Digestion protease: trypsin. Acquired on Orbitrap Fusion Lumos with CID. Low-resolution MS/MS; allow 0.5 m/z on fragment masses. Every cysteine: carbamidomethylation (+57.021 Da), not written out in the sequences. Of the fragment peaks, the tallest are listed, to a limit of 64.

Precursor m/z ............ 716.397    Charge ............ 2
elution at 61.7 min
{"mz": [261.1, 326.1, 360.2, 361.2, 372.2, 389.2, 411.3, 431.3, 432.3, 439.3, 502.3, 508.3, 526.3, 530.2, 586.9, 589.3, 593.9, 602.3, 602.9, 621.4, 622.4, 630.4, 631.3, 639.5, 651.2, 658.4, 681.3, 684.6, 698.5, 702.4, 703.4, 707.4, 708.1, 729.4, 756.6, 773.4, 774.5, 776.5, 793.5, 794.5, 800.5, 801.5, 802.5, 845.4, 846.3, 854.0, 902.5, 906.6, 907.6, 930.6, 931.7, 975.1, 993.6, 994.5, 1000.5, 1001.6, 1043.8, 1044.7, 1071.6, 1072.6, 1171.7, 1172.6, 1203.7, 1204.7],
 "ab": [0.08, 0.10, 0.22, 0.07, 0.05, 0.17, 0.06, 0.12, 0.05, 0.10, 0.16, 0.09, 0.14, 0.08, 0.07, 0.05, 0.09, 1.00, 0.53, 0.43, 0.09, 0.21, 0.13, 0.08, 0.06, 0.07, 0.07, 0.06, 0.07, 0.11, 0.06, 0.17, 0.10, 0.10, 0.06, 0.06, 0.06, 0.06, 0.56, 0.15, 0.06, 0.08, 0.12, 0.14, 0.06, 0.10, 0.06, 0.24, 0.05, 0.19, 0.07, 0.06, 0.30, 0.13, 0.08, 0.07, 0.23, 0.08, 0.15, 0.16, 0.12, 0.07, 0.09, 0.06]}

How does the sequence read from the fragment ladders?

Neutral mass 1430.779 Da (precursor m/z 716.397, 2+).

y series | from C-terminus | start H2O + H+ (19.018):
y2 261.1: +242.1 = possibly E + L/I, or K/Q + N
y3 389.2: +128.1 = K/Q
y4 502.3: +113.1 = L/I
y5 630.4: +128.1 = K/Q
y6 793.5: +163.1 = Y
y7 906.6: +113.1 = L/I
y8 993.6: +87.0 = S
y10 1203.7: +210.1 = possibly L/I + P
Interval from the last y ion to the full peptide (MH+): 228.1 = possibly D + L/I, or E + V, or M + P, or N + N

b-ion series, N-terminus onward, starting at 1.007 (a proton):
b? 326.1: +325.1 = a gap (residues unknown)
b? 439.3: +113.2 = L/I
b? 526.3: +87.0 = S
b? 639.5: +113.2 = L/I
b? 802.5: +163.0 = Y
b? 930.6: +128.1 = K/Q
b? 1043.8: +113.2 = L/I
b? 1171.7: +127.9 = K/Q
Delta (MH+ - H2O - last b): 242.1 = possibly E + L/I, or K/Q + N

Between the cleavages of b 326.1 and y 1203.7, by the precursor mass: 97.0 = P

Putting the steps together: [228.1 Da]PLSLY(K/Q)L(K/Q)[242.1 Da]. This is not a full sequence. L is written for L/I.

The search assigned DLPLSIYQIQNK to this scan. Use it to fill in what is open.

- DL: calculated 228.111, observed 228.1
- NK: calculated 242.138, observed 242.1
Whole peptide: calculated 1430.777 Da, measured 1430.779.

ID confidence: firm
Peak assignments: y2 261.1 | y3 389.2 | y4 502.3 | y5 630.4 | y6 793.5 | y7 906.6 | y8 993.6 | y10 1203.7 | y10^2 602.3 | b3 326.1 | b4 439.3 | b5 526.3 | b6 639.5 | b7 802.5 | b8 930.6 | b9 1043.8 | b10 1171.7 | y3-NH3 372.2 | y6-NH3 776.5 | b5-H2O 508.3 | b6-H2O 621.4 | a4 411.3 | a8 902.5 | prec-H2O^2 707.4 | b6-H2O+i 622.4 | y6+i 794.5 | y7+i 907.6 | b8+i 931.7 | y8+i 994.5 | b9+i 1044.7 | b10+i 1172.6 | y10+i 1204.7